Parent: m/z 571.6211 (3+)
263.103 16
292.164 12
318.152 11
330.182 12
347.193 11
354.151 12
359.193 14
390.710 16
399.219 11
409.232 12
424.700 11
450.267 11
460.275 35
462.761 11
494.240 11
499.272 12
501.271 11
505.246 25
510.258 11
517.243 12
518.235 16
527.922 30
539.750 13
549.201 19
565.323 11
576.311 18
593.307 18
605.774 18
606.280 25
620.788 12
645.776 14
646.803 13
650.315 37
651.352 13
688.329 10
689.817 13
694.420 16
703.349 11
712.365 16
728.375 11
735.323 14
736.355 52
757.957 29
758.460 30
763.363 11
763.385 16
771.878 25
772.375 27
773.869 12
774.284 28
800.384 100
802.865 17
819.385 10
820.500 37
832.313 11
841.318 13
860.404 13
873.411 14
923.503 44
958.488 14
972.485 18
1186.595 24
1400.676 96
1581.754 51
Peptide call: IGAATDFDGNYKIEAK - probable
Calculated monoisotopic mass: 1711.8417 Da; Precursor error: -0.1 ppm; Explained intensity: 35%; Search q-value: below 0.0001; Residues whose order the peaks leave open: D6-K12, E14-K16
Matched peaks:
- 347.19: y3
- 460.28: y4
- 650.32: y11^2
- 1400.68: y12
- 736.36: y13^2
- 771.88: y14^2
- 800.38: y15^2
- 510.26: y9-H2O^2
- 763.36: y14-NH3^2
- 1581.75: y15-H2O
- 772.38: y14^2+i

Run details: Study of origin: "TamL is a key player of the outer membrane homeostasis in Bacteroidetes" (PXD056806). Sample origin: Flavobacterium johnsoniae. Experimental condition: medium: CYE medium. Proteolysis was carried out with trypsin. Instrument = timsTOF Pro.